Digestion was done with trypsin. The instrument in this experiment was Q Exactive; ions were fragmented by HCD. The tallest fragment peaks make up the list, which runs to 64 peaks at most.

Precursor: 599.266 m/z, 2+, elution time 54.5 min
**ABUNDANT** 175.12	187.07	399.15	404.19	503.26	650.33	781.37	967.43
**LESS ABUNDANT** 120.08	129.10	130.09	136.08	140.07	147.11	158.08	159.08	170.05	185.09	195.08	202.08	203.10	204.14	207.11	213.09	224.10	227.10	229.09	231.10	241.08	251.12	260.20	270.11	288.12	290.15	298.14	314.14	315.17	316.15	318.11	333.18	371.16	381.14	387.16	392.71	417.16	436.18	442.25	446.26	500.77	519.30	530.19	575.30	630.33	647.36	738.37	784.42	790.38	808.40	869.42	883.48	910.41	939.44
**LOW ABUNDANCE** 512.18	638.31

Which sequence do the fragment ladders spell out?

Converting the precursor at m/z 599.266 (2+) to neutral mass gives 1196.517 Da.

With water plus a proton (19.018) as the starting point, the y ladder from the C-terminus reads:
y1 175.12: +156.10 = R
y2 290.15: +115.03 = D
y3 404.19: +114.04 = N
y4 503.26: +99.07 = V
y5 650.33: +147.07 = F
y6 781.37: +131.04 = M
y7 910.41: +129.04 = E
y8 967.43: +57.02 = G
Intact peptide (MH+) less the final y ion: 230.09 = perhaps E + T, or M + V (order unknown)

The b ions, taken from the N-terminus, build up from a proton (1.007):
b2 231.10: +230.09 = perhaps E + T, or M + V (order unknown)
b3 288.12: +57.02 = G
b4 417.16: +129.04 = E

Reading, N- to C-terminus: (230.09 Da)GEMFVNDR (unresolved stretches are given as masses).

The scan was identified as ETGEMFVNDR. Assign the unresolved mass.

Gap 230.09 -> ET (230.090)
The peptide's calculated mass is 1196.513 Da.

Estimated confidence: 99%
Ion assignments: y1 = 175.12 | y2 = 290.15 | y3 = 404.19 | y4 = 503.26 | y5 = 650.33 | y6 = 781.37 | y7 = 910.41 | y8 = 967.43 | b2 = 231.10 | b3 = 288.12 | b4 = 417.16 | y3-NH3 = 387.16 | b2-H2O = 213.09 | b3-H2O = 270.11 | b4-H2O = 399.15 | b5-H2O = 530.19 | a2 = 203.10 | int. TG = 159.08 | int. GE = 187.07 | int. GEM = 318.11 | Imm-F = 120.08